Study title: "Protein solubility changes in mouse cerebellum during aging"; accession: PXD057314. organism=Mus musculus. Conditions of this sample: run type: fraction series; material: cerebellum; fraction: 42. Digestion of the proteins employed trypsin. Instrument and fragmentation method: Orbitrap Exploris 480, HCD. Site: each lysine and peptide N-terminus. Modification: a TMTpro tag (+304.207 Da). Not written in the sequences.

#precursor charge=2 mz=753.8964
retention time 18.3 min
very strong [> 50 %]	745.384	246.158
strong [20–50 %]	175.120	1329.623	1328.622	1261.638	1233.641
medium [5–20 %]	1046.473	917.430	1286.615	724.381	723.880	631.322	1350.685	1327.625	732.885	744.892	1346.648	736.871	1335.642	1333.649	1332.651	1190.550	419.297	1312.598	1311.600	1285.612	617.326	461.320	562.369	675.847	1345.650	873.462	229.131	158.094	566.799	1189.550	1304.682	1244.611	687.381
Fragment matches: 175.120 (y1+) | 246.158 (y2+) | 917.430 (y8+) | 1046.473 (y9+) | 461.320 (b1+) | 566.799 (b7++) | 1261.638 (b8+) | 631.322 (b8++) | 158.094 (y1-NH3+) | 229.131 (y2-NH3+) | 687.381 (b4-NH3+) | 873.462 (b5-NH3+) | 1244.611 (b8-NH3+) | 562.369 (a2+) | 1233.641 (a8+) | 744.892 (precursor-H2O++) | 745.384 (precursor-NH3++)
Sequence: REGGWQNEAR
Match confidence: secure
Mods: only the fixed ones | Chemical formula: C57[13C]7H100N20[15N]2O20 | Matched intensity: 57% | Cleavages seen: 5 of 9 | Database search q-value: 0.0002 | Source protein: SH3 and multiple ankyrin repeat domains protein 1 (Shank1, D3YZU1) | Neutral mass: 1505.778 Da | Order not shown by the fragments: G3-N7